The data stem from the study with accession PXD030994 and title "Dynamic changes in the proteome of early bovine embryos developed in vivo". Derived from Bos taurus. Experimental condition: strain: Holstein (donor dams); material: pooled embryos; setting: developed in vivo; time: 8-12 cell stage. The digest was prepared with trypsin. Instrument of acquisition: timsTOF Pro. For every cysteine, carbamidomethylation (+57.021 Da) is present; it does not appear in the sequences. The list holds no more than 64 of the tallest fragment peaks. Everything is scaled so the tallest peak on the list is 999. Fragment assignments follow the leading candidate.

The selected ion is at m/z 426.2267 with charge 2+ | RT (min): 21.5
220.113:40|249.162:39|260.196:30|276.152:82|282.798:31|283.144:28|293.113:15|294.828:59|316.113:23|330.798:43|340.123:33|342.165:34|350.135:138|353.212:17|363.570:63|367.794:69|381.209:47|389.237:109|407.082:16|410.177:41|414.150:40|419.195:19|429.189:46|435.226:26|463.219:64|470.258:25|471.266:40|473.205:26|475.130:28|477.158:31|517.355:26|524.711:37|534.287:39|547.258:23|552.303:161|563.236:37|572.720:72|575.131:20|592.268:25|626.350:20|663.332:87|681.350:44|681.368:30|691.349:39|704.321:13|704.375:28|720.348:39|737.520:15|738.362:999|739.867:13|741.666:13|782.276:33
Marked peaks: {"y2": 276.152, "EY internal": 293.113, "GEY internal": 350.135, "y3": 389.237, "a4": 435.226, "b4": 463.219, "y4-H2O": 534.287, "y4": 552.303, "y5-H2O": 663.332, "y5": 681.350, "y6-H2O": 720.348, "y6": 738.362}
Peptide matches:
1) IGEYLEK (99%)
Modifications: none | Formula: C39H62N8O13 | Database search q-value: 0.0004 | From protein: Cullin-associated NEDD8-dissociated protein 1 (CAND1, A7MBJ5) | Residues: 249-255 | Residues whose order the peaks leave open: E6-K7